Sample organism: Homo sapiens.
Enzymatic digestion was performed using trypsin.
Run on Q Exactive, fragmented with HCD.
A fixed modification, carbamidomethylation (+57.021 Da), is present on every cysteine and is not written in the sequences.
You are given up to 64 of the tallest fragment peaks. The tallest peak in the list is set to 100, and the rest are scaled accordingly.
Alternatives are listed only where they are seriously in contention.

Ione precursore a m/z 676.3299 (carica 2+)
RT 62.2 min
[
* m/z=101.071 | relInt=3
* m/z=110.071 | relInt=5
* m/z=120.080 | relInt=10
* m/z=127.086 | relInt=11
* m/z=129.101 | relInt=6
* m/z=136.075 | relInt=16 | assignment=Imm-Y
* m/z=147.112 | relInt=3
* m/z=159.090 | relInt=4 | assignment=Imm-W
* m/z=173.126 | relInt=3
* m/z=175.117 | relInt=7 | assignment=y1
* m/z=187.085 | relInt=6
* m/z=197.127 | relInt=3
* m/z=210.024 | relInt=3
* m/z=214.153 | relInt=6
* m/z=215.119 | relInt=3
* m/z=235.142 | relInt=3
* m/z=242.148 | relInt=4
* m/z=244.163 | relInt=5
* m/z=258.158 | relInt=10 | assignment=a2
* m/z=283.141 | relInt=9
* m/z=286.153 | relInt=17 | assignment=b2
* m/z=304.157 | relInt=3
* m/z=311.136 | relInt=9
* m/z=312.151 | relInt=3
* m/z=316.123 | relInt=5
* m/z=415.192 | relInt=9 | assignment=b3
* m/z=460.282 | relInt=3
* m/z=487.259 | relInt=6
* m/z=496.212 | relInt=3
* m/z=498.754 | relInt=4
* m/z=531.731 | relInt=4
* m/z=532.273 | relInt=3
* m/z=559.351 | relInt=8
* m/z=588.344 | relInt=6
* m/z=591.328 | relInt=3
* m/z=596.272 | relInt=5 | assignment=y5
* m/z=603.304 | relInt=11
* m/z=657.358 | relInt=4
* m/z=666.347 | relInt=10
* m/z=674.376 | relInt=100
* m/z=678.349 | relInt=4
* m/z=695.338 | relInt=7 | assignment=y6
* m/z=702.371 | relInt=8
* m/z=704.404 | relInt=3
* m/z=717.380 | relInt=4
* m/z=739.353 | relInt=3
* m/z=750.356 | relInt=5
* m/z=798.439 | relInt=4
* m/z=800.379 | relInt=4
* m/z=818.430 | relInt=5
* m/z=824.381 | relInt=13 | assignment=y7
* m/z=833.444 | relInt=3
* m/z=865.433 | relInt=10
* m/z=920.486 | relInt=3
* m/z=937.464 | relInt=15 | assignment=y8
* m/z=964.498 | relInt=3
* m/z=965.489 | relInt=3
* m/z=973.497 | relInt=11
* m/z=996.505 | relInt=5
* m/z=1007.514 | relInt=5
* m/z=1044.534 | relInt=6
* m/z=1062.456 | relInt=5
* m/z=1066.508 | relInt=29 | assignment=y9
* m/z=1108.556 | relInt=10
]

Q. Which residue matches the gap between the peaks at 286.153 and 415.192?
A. For a gap of 129.039, the match is glutamate (E), with residue mass 129.043.

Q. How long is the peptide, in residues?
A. The peptide is 11 residues long.

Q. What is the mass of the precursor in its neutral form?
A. In daltons, 1350.645, from (m/z − 1.00728) × 2.

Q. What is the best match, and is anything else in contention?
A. VWEIEVNSGYR (confidence 0.99)

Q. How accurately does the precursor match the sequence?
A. Expected m/z 676.3357; deviation -8.6 ppm.

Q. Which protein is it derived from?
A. Scavenger receptor cysteine-rich domain-containing protein DMBT1 (DMBT1, Q9UGM3), residues 1793 to 1803.

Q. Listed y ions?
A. y1, y5, y6, y7, y8 and y9.